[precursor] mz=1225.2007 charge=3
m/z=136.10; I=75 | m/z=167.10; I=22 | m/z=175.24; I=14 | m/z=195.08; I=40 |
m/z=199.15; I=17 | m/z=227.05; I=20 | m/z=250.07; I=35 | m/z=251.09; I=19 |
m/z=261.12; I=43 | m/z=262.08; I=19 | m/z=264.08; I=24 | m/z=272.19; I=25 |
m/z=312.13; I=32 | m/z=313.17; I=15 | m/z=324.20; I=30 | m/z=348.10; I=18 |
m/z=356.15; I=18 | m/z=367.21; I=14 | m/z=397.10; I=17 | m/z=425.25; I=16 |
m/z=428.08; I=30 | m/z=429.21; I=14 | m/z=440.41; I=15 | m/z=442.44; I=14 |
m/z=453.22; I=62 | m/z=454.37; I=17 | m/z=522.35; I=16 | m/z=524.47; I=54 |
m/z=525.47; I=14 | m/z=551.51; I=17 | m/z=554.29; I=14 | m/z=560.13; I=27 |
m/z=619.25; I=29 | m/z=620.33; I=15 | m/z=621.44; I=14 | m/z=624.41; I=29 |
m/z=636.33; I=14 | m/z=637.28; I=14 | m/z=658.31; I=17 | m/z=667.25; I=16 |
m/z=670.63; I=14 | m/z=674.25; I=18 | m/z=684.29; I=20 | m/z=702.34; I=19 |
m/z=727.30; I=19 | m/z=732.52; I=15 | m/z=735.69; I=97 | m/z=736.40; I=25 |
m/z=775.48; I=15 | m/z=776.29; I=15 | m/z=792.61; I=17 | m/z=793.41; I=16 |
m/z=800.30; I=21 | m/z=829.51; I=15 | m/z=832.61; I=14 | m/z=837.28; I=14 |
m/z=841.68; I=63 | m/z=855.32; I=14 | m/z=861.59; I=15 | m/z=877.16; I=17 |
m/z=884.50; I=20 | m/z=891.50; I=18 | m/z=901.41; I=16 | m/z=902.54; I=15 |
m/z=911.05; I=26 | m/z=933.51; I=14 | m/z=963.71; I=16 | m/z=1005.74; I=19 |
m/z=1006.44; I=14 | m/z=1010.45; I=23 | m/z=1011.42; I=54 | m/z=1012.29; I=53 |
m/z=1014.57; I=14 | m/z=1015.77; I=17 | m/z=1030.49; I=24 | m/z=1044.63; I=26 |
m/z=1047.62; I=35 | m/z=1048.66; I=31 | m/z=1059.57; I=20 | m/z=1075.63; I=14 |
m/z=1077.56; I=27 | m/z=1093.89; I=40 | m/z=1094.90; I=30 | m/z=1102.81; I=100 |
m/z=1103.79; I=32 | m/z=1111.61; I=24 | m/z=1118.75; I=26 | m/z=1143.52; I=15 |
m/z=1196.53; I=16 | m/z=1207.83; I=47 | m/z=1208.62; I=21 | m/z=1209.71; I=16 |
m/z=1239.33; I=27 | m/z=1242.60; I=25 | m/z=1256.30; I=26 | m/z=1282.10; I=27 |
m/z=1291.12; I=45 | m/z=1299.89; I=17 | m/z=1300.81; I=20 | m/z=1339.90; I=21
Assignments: no assignments
Proposed sequence: none found
Neutral mass: 3672.580 Da

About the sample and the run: The sample derives from Mus musculus. The mass spectrometer used for acquisition was Orbitrap Fusion Lumos. The fragment scans are low resolution (about ±0.5 m/z).